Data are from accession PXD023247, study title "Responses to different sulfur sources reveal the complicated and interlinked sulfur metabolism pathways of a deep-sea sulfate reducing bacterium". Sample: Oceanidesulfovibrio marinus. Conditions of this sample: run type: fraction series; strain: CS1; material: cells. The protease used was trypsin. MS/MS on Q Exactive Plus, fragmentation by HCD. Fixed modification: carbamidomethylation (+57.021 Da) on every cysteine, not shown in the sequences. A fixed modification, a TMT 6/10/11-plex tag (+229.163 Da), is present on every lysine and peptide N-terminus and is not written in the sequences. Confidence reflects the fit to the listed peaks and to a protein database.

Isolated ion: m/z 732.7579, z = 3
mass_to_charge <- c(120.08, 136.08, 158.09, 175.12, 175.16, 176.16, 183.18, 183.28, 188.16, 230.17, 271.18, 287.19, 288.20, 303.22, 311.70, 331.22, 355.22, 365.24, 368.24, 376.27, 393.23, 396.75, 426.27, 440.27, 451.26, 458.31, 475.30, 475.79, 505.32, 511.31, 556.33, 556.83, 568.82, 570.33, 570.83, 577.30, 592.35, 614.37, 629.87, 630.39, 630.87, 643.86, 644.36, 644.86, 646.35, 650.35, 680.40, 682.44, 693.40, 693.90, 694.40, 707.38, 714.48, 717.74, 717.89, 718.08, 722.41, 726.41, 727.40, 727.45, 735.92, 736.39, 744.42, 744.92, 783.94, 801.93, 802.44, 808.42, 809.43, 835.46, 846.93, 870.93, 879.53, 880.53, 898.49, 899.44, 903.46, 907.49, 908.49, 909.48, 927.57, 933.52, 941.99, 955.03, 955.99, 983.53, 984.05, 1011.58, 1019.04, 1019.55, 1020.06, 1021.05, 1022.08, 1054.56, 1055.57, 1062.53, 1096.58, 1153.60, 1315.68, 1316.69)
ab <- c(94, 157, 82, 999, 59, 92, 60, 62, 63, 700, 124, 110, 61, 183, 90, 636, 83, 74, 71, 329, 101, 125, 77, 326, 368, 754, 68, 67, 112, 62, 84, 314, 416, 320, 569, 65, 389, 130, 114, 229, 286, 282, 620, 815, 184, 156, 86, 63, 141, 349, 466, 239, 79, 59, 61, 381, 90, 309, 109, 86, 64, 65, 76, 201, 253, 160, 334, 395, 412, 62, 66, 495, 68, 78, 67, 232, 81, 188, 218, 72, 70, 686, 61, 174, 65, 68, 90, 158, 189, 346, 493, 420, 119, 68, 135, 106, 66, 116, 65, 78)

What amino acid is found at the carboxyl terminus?
Arginine, written R.

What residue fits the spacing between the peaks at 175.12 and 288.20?
The gap is 113.08, which matches leucine or isoleucine (L/I), residue mass 113.08.

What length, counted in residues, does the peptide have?
It contains 18 residues.

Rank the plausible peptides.
1) TPVSIISVGPDRDQTLIR, probability 0.99

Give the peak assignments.
158.09 (y1-NH3), 175.12 (y1), 230.17 (intact tag), 271.18 (y2-NH3), 288.20 (y2), 303.22 (a1), 331.22 (b1), 451.26 (y7^2+), 577.30 (y10-NH3^2+), 614.37 (b4), 630.39 (y5), 726.41 (y13-H2O^2+), 727.45 (b5), 783.94 (b13^2+), 835.46 (y15^2+), 898.49 (b15^2+), 927.57 (b7), 933.52 (y17^2+), 955.03 (b16^2+), 1011.58 (b17^2+), 1096.58 (y9-NH3), 1153.60 (y10-NH3)

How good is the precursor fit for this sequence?
Theory gives m/z 732.7565; the error is then +1.9 ppm.

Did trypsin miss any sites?
1 missed: after R12.

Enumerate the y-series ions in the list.
y1, y2, y5, y7, y15 and y17.

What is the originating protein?
Adenylosuccinate synthetase (purA, A0ABX6NJT5), residues 409 to 426.